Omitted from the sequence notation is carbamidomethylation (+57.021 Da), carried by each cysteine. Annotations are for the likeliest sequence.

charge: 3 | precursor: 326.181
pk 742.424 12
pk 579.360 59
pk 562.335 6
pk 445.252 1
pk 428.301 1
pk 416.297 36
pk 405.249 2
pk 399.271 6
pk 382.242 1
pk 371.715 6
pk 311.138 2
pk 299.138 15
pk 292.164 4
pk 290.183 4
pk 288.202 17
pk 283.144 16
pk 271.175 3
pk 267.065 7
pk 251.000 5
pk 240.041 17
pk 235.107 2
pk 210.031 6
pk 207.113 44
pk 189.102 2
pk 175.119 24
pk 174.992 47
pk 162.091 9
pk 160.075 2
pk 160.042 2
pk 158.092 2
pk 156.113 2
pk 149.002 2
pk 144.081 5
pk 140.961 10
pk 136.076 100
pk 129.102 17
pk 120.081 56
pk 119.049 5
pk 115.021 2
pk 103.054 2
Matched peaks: y1 175.119; y2 288.202; y3 416.297; y4 579.360; y4++ 290.183; y5 742.424; y5++ 371.715; y6++ 445.252; b2 235.107; y1-NH3 158.092; y2-NH3 271.175; y3-NH3 399.271; y4-NH3 562.335; a2 207.113; FY-CO internal 283.144; YK internal 292.164; FY internal 311.138; YKL internal 405.249; Imm-F 120.081; Imm-Y 136.076
Peptide candidates:
1. SFYYKLR - 99%
Modifications: none; Molecular formula: C48H69N11O11; Theoretical neutral mass: 975.5178 Da; Share of listed intensity explained: 72%; Protein match: Fatty acid synthase (FASN, P49327); Position in protein: 2422-2428; Species: Homo sapiens; Order not fixed by the main ion series: none

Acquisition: Source species: Homo sapiens. Digestion: trypsin. Fragmentation = HCD.